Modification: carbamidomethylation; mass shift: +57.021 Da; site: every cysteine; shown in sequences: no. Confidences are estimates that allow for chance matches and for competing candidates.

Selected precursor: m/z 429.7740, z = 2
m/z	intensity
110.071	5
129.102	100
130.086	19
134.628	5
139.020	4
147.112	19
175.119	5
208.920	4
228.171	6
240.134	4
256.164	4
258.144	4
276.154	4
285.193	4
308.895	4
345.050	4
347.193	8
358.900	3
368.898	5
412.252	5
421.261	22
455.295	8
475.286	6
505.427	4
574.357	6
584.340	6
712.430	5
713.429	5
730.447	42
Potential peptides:
1. KGVVKAEK, 99%
Monoisotopic mass: 857.5335 Da
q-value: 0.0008
Observed mass: 857.533 Da
Residues whose order the peaks leave open: G2-V3
Explained peaks: y1-H2O (129.102), y7 (730.447), prec-NH3++ (421.261), y1 (147.112), y1-NH3 (130.086), y3 (347.193), y4 (475.286), int. VK (228.171), y5 (574.357), y7-NH3 (713.429), b7 (712.430), int. GVV (256.164), y2 (276.154), y2-H2O (258.144), b3 (285.193)

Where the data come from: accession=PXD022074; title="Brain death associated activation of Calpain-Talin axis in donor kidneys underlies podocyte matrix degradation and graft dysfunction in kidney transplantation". The sample was sourced from Homo sapiens. Sample details: run type: fraction series; material: kidney cortex biopsy, pooled; fraction: gel slice 18. Protein cleavage by trypsin. Instrument of acquisition: Q Exactive HF.